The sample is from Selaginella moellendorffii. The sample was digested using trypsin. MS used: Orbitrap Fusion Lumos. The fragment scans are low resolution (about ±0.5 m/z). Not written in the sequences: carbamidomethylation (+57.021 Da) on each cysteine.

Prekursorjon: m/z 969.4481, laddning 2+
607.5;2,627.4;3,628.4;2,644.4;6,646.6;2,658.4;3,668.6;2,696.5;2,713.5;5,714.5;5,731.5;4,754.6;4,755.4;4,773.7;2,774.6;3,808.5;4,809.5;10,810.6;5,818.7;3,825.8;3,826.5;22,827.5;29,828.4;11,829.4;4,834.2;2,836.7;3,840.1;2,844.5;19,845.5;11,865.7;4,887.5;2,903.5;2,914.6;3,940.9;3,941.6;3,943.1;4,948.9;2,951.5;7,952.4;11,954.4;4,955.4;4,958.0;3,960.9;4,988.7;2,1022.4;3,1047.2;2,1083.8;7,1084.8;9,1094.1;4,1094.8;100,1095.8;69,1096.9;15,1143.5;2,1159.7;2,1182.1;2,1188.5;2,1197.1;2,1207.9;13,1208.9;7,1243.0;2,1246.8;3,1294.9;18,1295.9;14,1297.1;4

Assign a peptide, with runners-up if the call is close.
DADDNLSLPGDAFDAVFR
Match confidence: 99%

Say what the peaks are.
m/z 607.5: y5
m/z 754.6: y6 +F
m/z 1094.8: y10
m/z 1207.9: y11 +L
m/z 1294.9: y12 +S
m/z 644.4: b6
m/z 731.5: b7 +S
m/z 844.5: b8 +L
m/z 941.6: b9 +P
m/z 627.4: b6-NH3
m/z 713.5: b7-H2O
m/z 826.5: b8-H2O
m/z 827.5: b8-NH3
m/z 828.4: b8-NH3 iso1
m/z 845.5: b8 iso1
m/z 1095.8: y10 iso1
m/z 1208.9: y11 iso1
m/z 1295.9: y12 iso1

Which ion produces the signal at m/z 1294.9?
That's y12 at m/z 1294.9, in other words the last 12 residues (SLPGDAFDAVFR), charge 1+.

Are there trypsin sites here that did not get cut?
No.